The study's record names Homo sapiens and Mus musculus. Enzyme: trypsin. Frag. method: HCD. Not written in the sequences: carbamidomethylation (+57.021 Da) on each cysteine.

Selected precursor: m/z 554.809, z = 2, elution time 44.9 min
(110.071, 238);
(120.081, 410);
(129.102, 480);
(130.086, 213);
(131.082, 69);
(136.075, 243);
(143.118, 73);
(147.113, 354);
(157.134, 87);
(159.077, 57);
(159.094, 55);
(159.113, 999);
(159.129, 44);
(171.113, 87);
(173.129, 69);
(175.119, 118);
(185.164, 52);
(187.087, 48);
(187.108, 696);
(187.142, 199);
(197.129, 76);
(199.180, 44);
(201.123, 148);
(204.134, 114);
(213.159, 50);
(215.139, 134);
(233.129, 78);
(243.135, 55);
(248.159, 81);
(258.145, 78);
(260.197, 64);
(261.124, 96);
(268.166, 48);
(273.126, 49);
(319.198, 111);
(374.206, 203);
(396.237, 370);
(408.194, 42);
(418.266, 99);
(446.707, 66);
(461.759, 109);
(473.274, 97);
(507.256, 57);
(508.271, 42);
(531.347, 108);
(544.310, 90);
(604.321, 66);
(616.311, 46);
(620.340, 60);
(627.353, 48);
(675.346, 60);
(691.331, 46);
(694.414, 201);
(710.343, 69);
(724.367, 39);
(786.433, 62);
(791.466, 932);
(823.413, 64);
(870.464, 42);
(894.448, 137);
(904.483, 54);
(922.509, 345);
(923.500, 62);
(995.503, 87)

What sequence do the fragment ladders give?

Neutral precursor mass: 1107.603 Da, from m/z 554.809 at charge 2+.

In the y series, reading runs from the C-terminus and begins at water plus a proton (19.018):
y1 147.113: +128.095 = K
y2 248.159: +101.046 = T
y3 319.198: +71.039 = A
y4 418.266: +99.068 = V
y5 531.347: +113.081 = L/I
y6 694.414: +163.067 = Y
y7 791.466: +97.052 = P
y8 922.509: +131.043 = M
Spacing between the final y ion and MH+: 186.10 = maybe S + V; order not shown

Result: [gap 186.10]MPYLVATK, incomplete where a mass is shown. L stands for leucine or isoleucine, which have the same mass.

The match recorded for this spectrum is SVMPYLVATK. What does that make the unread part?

The gap of 186.10 is SV, calculated 186.100.
Its calculated mass is 1107.600 Da, and the precursor gives 1107.603.

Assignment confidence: high, 99%
Annotation: 129.10 [y1-H2O], 130.09 [y1-NH3], 136.08 [imm. Y], 143.12 [VA-CO internal], 147.11 [y1], 159.11 [a2], 171.11 [VA internal], 185.16 [LV-CO internal], 187.11 [b2], 213.16 [LV internal], 233.13 [PY-CO internal], 248.16 [y2], 261.12 [PY internal], 319.20 [y3], 374.21 [PYL internal], 396.24 [y7²⁺], 418.27 [y4], 461.76 [y8²⁺], 473.27 [PYLV internal], 531.35 [y5], 544.31 [PYLVA internal], 694.41 [y6], 791.47 [y7], 922.51 [y8]